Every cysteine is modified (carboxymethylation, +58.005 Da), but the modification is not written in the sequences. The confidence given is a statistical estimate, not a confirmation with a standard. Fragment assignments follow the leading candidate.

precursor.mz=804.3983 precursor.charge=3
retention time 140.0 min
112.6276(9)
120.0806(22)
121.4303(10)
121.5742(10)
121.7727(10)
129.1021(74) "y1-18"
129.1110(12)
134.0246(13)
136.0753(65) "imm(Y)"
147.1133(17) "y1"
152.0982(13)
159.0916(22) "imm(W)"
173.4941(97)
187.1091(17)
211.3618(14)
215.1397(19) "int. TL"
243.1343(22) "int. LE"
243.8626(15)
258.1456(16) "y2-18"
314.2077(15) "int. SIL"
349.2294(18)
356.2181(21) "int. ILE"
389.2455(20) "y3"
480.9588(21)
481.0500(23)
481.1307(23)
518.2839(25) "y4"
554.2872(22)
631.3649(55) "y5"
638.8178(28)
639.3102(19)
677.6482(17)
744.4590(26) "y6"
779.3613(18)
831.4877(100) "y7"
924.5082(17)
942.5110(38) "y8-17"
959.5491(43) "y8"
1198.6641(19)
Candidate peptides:
  LKWENTLENCYQSILELEK 0.90
Share of listed intensity explained: 55%
Cleavages seen: 7 of 18
Protein match: Nostrin (NOSTRIN, Q8IVI9)
Position in protein: 199-217
Precursor neutral mass: 2410.173 Da
Order taken from the database: L1-Y11, L17-E18

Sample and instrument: Origin (species): Homo sapiens. Sample details: material: immortalized podocytes, streptavidin pulldown. The protease used was trypsin. The mass spectrometer used for acquisition was Orbitrap Fusion.